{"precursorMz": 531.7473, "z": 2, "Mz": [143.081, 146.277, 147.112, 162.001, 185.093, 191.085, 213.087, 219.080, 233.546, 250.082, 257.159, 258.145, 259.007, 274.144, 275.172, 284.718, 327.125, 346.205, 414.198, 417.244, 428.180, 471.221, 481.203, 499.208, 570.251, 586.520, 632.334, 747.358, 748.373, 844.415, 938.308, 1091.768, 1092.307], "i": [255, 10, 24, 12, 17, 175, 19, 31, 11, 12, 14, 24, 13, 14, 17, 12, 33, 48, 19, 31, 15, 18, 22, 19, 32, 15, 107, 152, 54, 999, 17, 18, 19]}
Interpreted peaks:
143.081: internal AA
147.112: y1+
185.093: internal PD-CO
191.085: a2+
213.087: internal PD
219.080: b2+
257.159: y2-H2O+
258.145: y2-NH3+
275.172: y2+
346.205: y3+
414.198: y8-NH3++
417.244: y4+
570.251: internal PDNTAA
632.334: y6+
747.358: y7+
844.415: y8+
Interpretation: SMPDNTAAQK (confidence 99%)
Share of listed intensity explained: 86% | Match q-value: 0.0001 | Peptide ends: one end was not made by the enzyme | Stretches of unproven order: S1-M2, N5-T6

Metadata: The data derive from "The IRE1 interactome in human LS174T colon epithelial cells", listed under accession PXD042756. Species of origin: Homo sapiens. The sample: strain: LS174T; material: colon epithelial cell line. Protein cleavage by trypsin. Spectrometer: Q Exactive. Charge deconvolution was applied to those fragments whose charge was readable.